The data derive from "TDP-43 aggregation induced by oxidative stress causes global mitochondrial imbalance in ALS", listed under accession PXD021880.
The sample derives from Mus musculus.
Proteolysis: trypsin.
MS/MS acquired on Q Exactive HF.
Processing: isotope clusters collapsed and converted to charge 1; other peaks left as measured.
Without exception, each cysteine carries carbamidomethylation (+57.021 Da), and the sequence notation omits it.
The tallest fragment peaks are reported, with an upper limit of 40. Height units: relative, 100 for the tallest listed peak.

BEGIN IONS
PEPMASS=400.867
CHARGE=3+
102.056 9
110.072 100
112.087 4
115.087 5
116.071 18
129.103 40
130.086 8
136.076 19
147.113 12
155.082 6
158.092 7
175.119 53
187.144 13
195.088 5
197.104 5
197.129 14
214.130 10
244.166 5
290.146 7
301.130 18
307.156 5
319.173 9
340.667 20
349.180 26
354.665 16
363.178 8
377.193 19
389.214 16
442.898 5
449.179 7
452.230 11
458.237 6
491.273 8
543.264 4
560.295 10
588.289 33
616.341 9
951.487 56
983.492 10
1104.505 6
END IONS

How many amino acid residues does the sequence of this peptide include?
10 residues long.

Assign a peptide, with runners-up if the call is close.
GRYPNHSVDR
How sure: near certain, 99%

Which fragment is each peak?
- 110.07: Imm-H
- 112.09: Imm-R-NH3
- 136.08: Imm-Y
- 158.09: y1-NH3
- 175.12: y1
- 197.10: b2-NH3
- 214.13: b2
- 290.15: y2
- 307.16: y5++
- 354.67: b6-NH3++
- 363.18: b6++
- 377.19: b3
- 389.21: y3
- 458.24: y4-H2O
- 560.30: a5
- 588.29: b5

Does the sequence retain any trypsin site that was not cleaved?
No cut occurred after R2, so the count is 1.

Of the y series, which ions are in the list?
y1, y2, y3 and y5.